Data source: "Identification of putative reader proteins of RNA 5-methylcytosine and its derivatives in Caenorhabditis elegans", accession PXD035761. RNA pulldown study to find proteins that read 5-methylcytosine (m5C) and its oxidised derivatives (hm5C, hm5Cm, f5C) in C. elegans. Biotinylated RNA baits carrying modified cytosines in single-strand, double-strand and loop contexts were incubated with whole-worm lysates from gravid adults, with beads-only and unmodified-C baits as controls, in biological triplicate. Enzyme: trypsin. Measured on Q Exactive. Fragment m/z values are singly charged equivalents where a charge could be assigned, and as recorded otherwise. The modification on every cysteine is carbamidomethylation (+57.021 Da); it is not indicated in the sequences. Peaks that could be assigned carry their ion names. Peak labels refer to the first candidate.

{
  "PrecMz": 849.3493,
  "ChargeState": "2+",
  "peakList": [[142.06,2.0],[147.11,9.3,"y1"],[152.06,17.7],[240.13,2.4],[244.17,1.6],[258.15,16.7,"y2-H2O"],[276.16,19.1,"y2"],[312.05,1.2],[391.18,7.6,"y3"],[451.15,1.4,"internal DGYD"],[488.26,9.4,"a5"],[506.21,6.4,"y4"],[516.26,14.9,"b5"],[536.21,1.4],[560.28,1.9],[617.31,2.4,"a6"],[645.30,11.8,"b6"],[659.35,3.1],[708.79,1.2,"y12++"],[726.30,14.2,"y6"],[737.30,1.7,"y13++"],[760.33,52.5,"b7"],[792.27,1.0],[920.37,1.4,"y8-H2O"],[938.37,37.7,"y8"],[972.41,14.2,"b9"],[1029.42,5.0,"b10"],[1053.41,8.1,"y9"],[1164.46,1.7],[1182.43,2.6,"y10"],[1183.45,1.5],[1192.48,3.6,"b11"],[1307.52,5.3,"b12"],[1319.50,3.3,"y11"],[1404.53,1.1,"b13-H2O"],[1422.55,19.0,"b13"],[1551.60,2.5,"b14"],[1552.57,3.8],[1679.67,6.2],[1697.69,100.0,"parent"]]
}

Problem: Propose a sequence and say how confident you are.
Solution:
1) [Gln->pyro-Glu]-QLGPHEDPDGYDDEK [confident]

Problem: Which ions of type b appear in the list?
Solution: b5, b6, b7, b9, b10, b11, b12, b13 and b14.